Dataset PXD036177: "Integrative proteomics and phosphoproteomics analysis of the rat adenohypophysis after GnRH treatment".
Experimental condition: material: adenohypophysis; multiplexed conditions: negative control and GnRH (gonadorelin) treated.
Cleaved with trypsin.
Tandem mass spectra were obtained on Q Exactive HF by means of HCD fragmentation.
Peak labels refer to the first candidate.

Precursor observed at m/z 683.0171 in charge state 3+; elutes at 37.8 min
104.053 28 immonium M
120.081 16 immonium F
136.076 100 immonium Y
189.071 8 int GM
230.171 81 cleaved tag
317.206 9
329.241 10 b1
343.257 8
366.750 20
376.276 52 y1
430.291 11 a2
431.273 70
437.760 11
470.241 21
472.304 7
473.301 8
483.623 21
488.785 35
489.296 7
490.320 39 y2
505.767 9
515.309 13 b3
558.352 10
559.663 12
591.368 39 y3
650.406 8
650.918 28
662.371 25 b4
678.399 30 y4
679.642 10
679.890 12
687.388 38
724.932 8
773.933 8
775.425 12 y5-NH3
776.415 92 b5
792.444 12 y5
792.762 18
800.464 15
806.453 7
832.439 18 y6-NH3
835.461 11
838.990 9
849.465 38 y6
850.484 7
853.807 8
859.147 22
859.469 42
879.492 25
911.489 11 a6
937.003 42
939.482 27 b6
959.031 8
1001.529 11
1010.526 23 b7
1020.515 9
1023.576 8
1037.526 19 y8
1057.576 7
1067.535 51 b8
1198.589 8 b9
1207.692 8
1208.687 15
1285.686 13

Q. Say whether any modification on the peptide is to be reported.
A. Yes. To report: a TMT 6/10/11-plex tag on the N-terminus and a TMT 6/10/11-plex tag on K15.

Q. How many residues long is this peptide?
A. Its length is 15 residues.

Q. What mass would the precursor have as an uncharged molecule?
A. A neutral mass of 2046.029 Da follows from (m/z − 1.00728) × 3.

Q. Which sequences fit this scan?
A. [TMT6plex]-VEGFNYAGMGNSTNK[TMT6plex], 0.99

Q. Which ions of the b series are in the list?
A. b1, b3, b4, b5, b6, b7, b8 and b9.

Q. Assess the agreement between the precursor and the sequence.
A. The calculated m/z comes out at 683.0155, for an error of +2.4 ppm.

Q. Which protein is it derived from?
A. ATP-dependent RNA helicase A (Dhx9, A0A8I6ABZ7), residues 40 to 54.